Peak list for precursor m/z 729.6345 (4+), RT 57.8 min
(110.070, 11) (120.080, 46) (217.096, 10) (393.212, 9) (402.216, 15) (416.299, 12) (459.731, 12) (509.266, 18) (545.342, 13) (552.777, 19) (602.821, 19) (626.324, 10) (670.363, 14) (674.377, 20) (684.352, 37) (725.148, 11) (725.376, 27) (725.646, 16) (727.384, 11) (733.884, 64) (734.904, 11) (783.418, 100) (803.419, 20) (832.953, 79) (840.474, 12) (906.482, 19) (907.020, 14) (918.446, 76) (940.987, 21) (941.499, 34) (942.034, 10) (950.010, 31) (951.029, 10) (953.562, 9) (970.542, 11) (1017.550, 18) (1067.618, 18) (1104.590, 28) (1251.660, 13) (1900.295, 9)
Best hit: AGRVVEDLINHYVVVFSVDEEELRK (very strong)
Molecular formula: C130H207N35O41; Calculated monoisotopic mass: 2914.5189 Da; Precursor mass error: -3.4 ppm; Protein match: Arf-GAP with Rho-GAP domain, ANK repeat and PH domain-containing protein 1 (ARAP1, Q96P48); Residues: 1124-1148; Observed mass: 2914.509 Da; Stretches of unproven order: A1-D7, I9-H11, L23-K25
Explained peaks: H immonium 110.070, F immonium 120.080, y6-18^2+ 393.212, y6^2+ 402.216, y3 416.299, y7^2+ 459.731, y8^2+ 509.266, y4 545.342, y9^2+ 552.777, b11^2+ 602.821, y10^2+ 626.324, y5 674.377, b12^2+ 684.352, prec-18^4+ 725.148, y12^2+ 725.376, b7 727.384, b13^2+ 733.884, b14^2+ 783.418, y6 803.419, b15^2+ 832.953, b8 840.474, b16^2+ 906.482, y7 918.446, b17-18^2+ 940.987, b17-17^2+ 941.499, b17^2+ 950.010

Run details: In terms of species, the sample is from Homo sapiens. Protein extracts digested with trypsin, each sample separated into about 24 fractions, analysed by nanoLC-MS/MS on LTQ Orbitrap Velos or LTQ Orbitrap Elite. The protease used was trypsin. Precursors were fragmented using HCD.